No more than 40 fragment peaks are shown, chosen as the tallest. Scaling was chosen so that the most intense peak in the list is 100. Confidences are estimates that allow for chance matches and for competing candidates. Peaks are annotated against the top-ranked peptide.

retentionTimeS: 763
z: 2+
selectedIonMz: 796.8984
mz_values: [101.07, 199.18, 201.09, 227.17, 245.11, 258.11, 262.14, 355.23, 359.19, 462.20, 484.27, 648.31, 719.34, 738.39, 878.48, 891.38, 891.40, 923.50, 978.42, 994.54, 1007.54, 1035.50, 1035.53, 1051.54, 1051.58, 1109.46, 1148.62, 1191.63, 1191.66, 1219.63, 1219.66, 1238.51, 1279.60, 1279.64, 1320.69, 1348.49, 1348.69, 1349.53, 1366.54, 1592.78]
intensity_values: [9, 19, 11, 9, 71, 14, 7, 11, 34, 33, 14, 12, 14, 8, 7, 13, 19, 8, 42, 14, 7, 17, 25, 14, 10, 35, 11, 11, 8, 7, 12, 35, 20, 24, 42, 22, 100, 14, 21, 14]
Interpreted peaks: 245.11 y2, 1279.64 y13, 201.09 b2, 923.50 b9, 994.54 b10, 1051.54 b11, 1148.62 b12, 1219.66 b13, 1348.69 b14, 1035.53 y11-H2O, 1191.66 a13, 1320.69 a14
Proposed sequence: AELPEGRGLAGPAEPE
Confidence: secure
Mods: none; Chemical formula: C68H109N19O25; Precursor error: -1.2 ppm; Backbone bonds with an ion: 8 of 15; Source protein: Tumor necrosis factor receptor superfamily member 8 (TNFRSF8, P28908); Species: Homo sapiens; Stretches of unproven order: A1-E2, P4-L9, P15-E16
Probable co-eluting peptide: LIQEMSGDASVCPDK, 2+, precursor 796.87. Ions: 227.17 b2, 262.14 y2, 359.19 y3, 462.20 y4, 484.27 b4, 648.31 y6, 719.34 y7, 978.42 y10, 1109.46 y11, 1238.51 y12

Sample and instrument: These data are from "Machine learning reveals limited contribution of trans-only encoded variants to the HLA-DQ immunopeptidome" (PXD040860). Species of origin: Homo sapiens. Experimental condition: run type: fraction series; strain: IHW09090; material: HLA-homozygous B lymphoblastoid cells; medium: RPMI with 15% fetal bovine serum and sodium pyruvate; extract: HLA-DQ-bound peptides (SPVL3 antibody affinity eluate); fraction: RP-HPLC fraction 19. Digestion enzyme: none used. The mass spectrometer was TripleTOF 5600.